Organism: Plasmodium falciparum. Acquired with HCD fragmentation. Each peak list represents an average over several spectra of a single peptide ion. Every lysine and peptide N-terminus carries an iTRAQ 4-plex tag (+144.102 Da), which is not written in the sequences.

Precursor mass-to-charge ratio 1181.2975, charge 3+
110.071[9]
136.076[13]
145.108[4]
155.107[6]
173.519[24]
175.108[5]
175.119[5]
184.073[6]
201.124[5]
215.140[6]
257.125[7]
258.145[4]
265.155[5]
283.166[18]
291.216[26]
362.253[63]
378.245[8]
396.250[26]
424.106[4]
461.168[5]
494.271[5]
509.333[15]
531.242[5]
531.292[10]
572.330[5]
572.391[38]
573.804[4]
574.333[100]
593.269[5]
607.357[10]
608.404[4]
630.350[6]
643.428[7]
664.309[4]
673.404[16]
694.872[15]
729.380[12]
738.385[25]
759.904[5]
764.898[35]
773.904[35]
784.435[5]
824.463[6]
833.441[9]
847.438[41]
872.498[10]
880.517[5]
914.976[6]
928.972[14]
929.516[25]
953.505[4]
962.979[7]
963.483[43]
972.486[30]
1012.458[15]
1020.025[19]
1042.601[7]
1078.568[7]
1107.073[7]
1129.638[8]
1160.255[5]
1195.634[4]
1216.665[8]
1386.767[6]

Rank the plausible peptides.
ASLDRPFTNLESAFYSIVGLSSLGAQVPDAK 99%

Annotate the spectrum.
imm(Y) at 136.08, whole tag at 145.11, internal-SL at 201.12, internal-GAQ at 257.13, internal-GLS at 258.15, y1+ at 291.22, y2+ at 362.25, b4+ at 531.29, b9++ at 573.80, y4+ at 574.33, b10++ at 630.35, y5+ at 673.40, b11++ at 694.87, b12-H2O++ at 729.38, b12++ at 738.39, b13-H2O++ at 764.90, b13++ at 773.90, b6+ at 784.44, b14++ at 847.44, y7+ at 872.50, b15++ at 928.97, y8+ at 929.52, b16-H2O++ at 963.48, b16++ at 972.49, b17-H2O++ at 1020.03, y9+ at 1042.60, b18++ at 1078.57, b19++ at 1107.07, y10+ at 1129.64, y11+ at 1216.67, y13+ at 1386.77

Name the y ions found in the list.
y1, y2, y4, y5, y7, y8, y9, y10, y11 and y13.

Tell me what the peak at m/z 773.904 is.
m/z 773.904 is due to b13++, that is, the first 13 residues (ASLDRPFTNLESA), charge 2+.